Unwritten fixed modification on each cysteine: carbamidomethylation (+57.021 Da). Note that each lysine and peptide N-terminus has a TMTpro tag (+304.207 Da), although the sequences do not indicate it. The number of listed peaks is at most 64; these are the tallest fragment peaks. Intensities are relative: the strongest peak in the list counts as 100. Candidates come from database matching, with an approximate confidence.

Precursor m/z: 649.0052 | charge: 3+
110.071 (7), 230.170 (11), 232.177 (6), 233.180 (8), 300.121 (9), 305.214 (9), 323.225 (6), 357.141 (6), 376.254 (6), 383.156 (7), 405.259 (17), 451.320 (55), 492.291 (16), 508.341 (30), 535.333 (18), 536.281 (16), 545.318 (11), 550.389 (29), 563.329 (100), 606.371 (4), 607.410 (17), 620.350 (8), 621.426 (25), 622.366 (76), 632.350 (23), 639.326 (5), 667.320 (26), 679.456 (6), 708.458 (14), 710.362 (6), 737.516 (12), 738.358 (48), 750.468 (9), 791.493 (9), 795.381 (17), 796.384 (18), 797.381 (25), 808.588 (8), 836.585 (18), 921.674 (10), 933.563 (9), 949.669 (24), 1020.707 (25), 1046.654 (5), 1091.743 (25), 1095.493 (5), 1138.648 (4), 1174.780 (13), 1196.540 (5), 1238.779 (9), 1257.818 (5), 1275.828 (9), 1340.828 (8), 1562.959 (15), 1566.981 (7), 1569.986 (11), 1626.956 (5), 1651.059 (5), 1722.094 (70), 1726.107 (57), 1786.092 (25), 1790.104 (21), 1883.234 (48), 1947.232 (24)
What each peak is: 451.320 [y1] | 550.389 [y2] | 621.426 [y3] | 750.468 [y4] | 376.254 [b1] | 536.281 [b2] | 667.320 [b3] | 738.358 [b4] | 795.381 [b5] | 639.326 [a3] | 710.362 [a4] | 300.121 [int(PSD)] | 357.141 [int(GPSD)] | 305.214 [whole tag]
Rank 1: ACMAGPSDTEAVK, 0.99
Modifications: only the fixed ones; Elemental formula: C69[13C]14H139N17[15N]4O27S2; Calculated monoisotopic mass: 1943.9942 Da; Error: -0.2 ppm; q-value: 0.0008; From protein: Kinectin 1 (Ktn1, A0A8I6A4W2); Location: 1078-1090; Measured neutral mass: 1943.994 Da; Residues whose order the peaks leave open: P6-T9

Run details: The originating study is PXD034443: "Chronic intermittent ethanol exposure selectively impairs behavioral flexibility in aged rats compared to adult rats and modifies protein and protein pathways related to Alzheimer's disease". Organism(s): Rattus norvegicus. Conditions of this sample: material: hippocampus; time: aged (70 weeks old at start); tmt mix: ethanol gavage and water gavage rats; fraction: 22. The protein sample was treated with trypsin for digestion. Measurements were performed with Q Exactive HF as the instrument.